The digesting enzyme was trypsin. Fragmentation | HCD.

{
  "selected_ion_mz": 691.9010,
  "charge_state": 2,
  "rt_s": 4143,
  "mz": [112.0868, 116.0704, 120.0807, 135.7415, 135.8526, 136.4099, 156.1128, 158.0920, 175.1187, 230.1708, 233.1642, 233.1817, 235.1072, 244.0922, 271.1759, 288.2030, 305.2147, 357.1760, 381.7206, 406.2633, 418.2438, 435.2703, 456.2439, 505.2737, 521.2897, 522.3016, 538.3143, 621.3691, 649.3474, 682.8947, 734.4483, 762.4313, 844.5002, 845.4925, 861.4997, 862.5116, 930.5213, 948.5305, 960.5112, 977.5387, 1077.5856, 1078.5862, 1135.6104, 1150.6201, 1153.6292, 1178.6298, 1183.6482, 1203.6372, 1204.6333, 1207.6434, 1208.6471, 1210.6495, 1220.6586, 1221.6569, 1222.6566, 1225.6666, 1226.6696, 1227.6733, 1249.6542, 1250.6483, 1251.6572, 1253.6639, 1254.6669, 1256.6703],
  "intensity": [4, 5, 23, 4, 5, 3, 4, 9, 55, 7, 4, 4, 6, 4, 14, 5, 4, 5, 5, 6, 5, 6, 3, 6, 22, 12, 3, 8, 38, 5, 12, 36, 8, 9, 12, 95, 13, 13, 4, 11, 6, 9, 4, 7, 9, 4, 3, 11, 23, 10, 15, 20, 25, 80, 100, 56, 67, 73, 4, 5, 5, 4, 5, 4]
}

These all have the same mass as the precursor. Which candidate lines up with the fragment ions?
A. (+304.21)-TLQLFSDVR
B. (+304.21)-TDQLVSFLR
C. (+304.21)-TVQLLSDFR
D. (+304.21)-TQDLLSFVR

B ((+304.21)-TDQLVSFLR). b and y ions matched to peaks: 3 for A, 14 for B, 3 for C and 7 for D.

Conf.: 99%
Marked peaks:
- y1 +R, 175.1187
- y2 +L, 288.2030
- y3 +F, 435.2703
- y4 +S, 522.3016
- y5 +V, 621.3691
- y6 +L, 734.4483
- y7 +Q, 862.5116
- y8 +D, 977.5387
- b1 +(+304.21)-T, 406.2633
- b2 +D, 521.2897
- b3 +Q, 649.3474
- b4 +L, 762.4313
- b5 +V, 861.4997
- b6 +S, 948.5305
- y1-NH3, 158.0920
- y2-NH3, 271.1759
- y3-NH3, 418.2438
- y4-NH3, 505.2737
- y7-H2O, 844.5002
- y7-NH3, 845.4925
- y8-NH3, 960.5112
- b6-H2O, 930.5213
- b7-H2O, 1077.5856
- precursor-H2O++, 682.8947
- internal SF, 235.1072
- internal DQ, 244.0922
- internal DQL, 357.1760
- internal DQLV, 456.2439
- imm. R-NH3, 112.0868
- imm. F, 120.0807
- intact tag, 305.2147